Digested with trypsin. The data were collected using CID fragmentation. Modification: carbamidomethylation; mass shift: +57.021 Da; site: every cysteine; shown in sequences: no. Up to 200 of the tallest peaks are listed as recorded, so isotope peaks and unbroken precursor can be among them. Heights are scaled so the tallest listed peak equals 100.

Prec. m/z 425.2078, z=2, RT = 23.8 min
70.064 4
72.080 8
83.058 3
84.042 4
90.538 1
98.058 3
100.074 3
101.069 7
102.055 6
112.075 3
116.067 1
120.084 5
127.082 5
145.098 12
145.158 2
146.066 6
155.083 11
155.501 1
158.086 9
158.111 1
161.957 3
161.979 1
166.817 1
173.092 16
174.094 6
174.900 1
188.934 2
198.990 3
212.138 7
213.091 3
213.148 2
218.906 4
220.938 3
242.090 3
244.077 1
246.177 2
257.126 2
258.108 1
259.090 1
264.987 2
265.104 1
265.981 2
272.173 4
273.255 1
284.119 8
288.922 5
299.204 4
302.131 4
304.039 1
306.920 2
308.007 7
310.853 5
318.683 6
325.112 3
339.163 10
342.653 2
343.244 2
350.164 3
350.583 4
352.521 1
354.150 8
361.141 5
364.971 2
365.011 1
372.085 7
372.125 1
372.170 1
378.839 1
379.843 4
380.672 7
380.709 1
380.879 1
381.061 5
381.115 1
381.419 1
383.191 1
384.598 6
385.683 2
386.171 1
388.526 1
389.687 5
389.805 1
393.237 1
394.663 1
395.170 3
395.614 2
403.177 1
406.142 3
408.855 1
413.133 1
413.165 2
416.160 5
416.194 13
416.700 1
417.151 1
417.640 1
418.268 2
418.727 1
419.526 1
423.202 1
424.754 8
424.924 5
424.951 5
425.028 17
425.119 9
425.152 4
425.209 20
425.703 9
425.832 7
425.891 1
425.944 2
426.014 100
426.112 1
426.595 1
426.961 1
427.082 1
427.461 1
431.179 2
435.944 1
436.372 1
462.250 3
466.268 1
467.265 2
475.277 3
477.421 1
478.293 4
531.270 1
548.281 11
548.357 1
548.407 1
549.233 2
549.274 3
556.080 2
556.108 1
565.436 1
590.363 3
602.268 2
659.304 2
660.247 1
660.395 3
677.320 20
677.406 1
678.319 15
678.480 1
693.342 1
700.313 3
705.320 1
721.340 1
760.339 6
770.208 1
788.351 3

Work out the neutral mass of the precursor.
The calculation (m/z − 1.00728) × 2 returns 848.401 Da.

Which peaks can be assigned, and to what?
70.064	imm. P
102.055	imm. E
145.098	a2+
155.083	b2-H2O+
173.092	b2+
272.173	y2+
284.119	b3-H2O+
302.131	b3+
339.163	y5++
389.687	y6++
403.177	a4+
413.165	b4-H2O+
416.194	precursor-H2O++
425.209	precursor++
431.179	b4+
548.281	y4+
659.304	y5-H2O+
677.320	y5+
678.319	y5+ isotope

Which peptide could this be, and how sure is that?
ATEEFPR
Confidence in the match: very likely

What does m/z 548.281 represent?
The ion at m/z 548.281 is y4+, corresponding to the last 4 residues (EFPR), charge 1+.

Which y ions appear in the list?
y2, y4, y5 and y6.

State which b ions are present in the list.
b2, b3 and b4.

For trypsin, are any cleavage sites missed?
Zero.